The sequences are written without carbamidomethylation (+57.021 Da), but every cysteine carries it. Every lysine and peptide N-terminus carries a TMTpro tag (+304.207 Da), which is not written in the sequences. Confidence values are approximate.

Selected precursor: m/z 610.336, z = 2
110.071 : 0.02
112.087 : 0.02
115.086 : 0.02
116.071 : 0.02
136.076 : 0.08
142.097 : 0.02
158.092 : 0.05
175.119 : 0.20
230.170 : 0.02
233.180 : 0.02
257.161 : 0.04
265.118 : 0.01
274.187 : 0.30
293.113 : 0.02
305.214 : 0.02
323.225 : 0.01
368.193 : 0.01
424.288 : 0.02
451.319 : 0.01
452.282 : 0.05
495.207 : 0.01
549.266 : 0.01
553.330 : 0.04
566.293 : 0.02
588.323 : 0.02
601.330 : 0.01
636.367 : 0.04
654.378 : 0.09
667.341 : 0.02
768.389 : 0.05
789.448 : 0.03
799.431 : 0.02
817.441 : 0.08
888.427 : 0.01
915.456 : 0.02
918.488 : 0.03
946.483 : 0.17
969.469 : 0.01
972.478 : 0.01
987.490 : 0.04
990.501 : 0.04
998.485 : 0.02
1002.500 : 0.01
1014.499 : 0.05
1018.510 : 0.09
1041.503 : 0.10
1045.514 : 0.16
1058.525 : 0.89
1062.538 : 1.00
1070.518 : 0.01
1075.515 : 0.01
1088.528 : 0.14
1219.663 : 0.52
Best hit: FTTYEVR
ID confidence: firm, 99%
Alternatives: nothing close
PTMs: only the fixed ones | Formula: C50[13C]7H87N11[15N]2O16 | Monoisotopic mass: 1218.6569 Da | Share of listed intensity explained: 40% | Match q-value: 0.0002 | Neutral mass: 1218.657 Da | Stretches of unproven order: none
Marked peaks:
* 112.087 = immonium R-NH3
* 136.076 = immonium Y
* 158.092 = y1-NH3
* 175.119 = y1
* 257.161 = y2-NH3
* 274.187 = y2
* 305.214 = tag ion
* 424.288 = a1
* 452.282 = b1
* 495.207 = internal TTYE
* 549.266 = y4-NH3
* 553.330 = b2
* 566.293 = y4
* 601.330 = p-H2O^2
* 636.367 = b3-H2O
* 654.378 = b3
* 667.341 = y5
* 768.389 = y6
* 789.448 = a4
* 799.431 = b4-H2O
* 817.441 = b4
* 918.488 = a5
* 946.483 = b5
* 1219.663 = p

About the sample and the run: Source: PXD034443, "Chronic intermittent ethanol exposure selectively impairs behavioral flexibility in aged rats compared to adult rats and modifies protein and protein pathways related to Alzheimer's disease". Sampled organism(s): Rattus norvegicus. Experimental condition: material: hippocampus; time: aged (70 weeks old at start); tmt mix: ethanol gavage and water gavage rats; fraction: 4. Proteins were digested with trypsin. Spectrometer: Q Exactive HF.